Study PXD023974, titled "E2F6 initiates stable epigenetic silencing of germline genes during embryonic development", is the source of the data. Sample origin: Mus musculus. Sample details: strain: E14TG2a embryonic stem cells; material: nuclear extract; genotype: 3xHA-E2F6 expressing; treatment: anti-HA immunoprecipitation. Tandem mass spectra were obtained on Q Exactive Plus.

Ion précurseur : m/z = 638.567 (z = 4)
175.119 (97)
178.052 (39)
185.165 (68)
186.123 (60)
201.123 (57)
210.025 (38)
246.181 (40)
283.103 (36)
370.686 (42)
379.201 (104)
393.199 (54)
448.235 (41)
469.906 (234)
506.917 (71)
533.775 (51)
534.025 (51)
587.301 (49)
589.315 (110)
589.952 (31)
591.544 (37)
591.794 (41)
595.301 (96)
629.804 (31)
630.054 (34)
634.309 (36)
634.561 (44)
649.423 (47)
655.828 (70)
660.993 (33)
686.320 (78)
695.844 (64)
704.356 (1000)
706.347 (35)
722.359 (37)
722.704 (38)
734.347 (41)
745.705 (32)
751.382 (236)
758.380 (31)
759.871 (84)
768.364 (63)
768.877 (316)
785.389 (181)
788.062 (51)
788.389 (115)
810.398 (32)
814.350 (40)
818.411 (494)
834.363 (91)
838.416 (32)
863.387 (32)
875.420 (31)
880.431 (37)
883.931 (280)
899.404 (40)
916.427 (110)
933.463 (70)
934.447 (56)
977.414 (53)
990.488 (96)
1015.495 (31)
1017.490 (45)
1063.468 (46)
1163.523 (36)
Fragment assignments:
  175.119 y(1) +R
  448.235 y(3) +IC(cam)
  595.301 y(4) +F
  751.382 y(6) +GV
  880.431 y(7) +E
  1017.490 y(8) +H
  587.301 y(9)(2+) +R
  655.828 y(10)(2+) +H
  704.356 y(11)(2+) +P
  469.906 y(11)(3+)
  768.877 y(12)(2+) +E
  818.411 y(13)(2+) +V
  883.931 y(14)(2+) +M
  933.463 y(15)(2+) +V
  990.488 y(16)(2+) +N
  722.359 y(18)(3+) +GK
  686.320 b(7)
  785.389 b(8) +V
  393.199 b(8)(2+)
  916.427 b(9) +M
  1015.495 b(10) +V
  695.844 y(11)-NH3(2+)
  759.871 y(12)-H2O(2+)
  875.420 y(14)-NH3(2+)
  283.103 b(3)-NH3
  768.364 b(8)-NH3
  899.404 b(9)-NH3
  634.309 p-NH3(4+)
  186.123 int GK
  634.561 p-NH3(4+) isotope
  722.704 y(18)(3+) isotope
Top candidate: GNQSGKNVMVEPHRHEGVFIC(cam)R [99%]
Mods: carbamidomethylation on C21
Elemental formula: C107H171N37O32S2
Calculated mass: 2550.2332 Da
Matched intensity: 72%
Bond coverage: 15 of 21
From protein: rRNA 2'-O-methyltransferase fibrillarin (Fbl, P35550)
Protein's organism: Mus musculus
Neutral mass: 2550.239 Da
Residues whose order the peaks leave open: G1-S4, G5-K6, G17-V18, I20-C21